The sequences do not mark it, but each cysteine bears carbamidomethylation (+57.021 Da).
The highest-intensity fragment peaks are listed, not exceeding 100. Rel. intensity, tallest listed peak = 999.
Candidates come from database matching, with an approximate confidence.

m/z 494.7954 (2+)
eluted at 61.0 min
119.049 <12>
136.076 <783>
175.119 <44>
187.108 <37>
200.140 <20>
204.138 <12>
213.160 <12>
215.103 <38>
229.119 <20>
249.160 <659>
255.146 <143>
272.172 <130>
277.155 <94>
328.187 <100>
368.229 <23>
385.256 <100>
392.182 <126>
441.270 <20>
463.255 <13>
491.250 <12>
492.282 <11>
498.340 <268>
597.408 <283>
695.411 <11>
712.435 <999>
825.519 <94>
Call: YIDVIIPR, probability 0.99
Mods: none | Elemental formula: C47H77N11O12 | Calculated monoisotopic mass: 987.5753 Da | Mass error: +0.9 ppm | Explained intensity: 99% | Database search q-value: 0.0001 | Source protein: Gamma-glutamyl phosphate reductase (proA, A0A857DIY0) | Taxon: Dehalobacter restrictus | Order not shown by the fragments: none
Peak identities: immonium Y at 136.076; y1 at 175.119; int. DV-CO at 187.108; int. VI at 213.160; int. DV at 215.103; int. ID at 229.119; a2 at 249.160; y2-NH3 at 255.146; y2 at 272.172; b2 at 277.155; int. IDV at 328.187; y3-NH3 at 368.229; y3 at 385.256; b3 at 392.182; int. IDVI at 441.270; a4 at 463.255; b4 at 491.250; y4 at 498.340; y5 at 597.408; y6-NH3 at 695.411; y6 at 712.435; y7 at 825.519

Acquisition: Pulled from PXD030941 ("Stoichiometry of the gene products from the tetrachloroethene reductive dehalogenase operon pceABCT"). The biological material was derived from Dehalobacter restrictus. Proteins were subjected to digestion with trypsin. Acquired on Orbitrap Exploris 480 with HCD.